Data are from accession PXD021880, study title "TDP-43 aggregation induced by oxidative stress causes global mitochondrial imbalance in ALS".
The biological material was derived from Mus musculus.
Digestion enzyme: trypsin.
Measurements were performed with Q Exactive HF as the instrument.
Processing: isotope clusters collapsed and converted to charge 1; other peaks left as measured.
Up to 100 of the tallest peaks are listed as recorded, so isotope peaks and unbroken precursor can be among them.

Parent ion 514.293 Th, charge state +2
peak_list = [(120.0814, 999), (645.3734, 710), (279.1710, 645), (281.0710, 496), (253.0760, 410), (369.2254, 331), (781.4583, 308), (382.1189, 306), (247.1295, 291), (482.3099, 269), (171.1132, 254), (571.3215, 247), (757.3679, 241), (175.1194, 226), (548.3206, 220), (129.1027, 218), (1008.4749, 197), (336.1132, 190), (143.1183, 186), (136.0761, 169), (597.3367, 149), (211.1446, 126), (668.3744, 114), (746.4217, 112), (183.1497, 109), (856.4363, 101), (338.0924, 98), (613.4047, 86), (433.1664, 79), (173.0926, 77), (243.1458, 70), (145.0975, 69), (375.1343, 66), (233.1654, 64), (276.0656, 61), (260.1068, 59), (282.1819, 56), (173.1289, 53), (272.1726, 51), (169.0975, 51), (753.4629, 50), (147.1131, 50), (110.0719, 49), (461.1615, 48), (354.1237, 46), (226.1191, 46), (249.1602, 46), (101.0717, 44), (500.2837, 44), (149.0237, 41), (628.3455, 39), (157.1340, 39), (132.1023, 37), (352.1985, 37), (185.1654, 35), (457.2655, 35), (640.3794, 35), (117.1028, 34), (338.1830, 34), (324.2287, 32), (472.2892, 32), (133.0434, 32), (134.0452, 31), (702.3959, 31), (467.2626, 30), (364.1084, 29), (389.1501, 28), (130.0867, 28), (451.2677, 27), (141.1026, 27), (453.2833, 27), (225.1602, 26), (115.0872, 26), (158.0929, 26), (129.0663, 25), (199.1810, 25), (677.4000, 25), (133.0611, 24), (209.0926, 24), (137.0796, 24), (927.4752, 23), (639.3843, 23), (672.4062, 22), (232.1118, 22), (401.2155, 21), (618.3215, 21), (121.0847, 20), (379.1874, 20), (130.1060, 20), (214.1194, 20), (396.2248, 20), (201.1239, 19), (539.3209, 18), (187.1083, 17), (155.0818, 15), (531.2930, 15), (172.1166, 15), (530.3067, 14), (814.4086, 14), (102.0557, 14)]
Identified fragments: 781.46 b8, 247.13 y2, 571.32 b6, 668.37 b7, 243.15 b2, 753.46 a8, 226.12 b2-NH3, 500.28 b5, 457.27 y4, 640.38 a7, 472.29 a5, 401.22 b4
Interpretation: NKTGVAPIID [70%]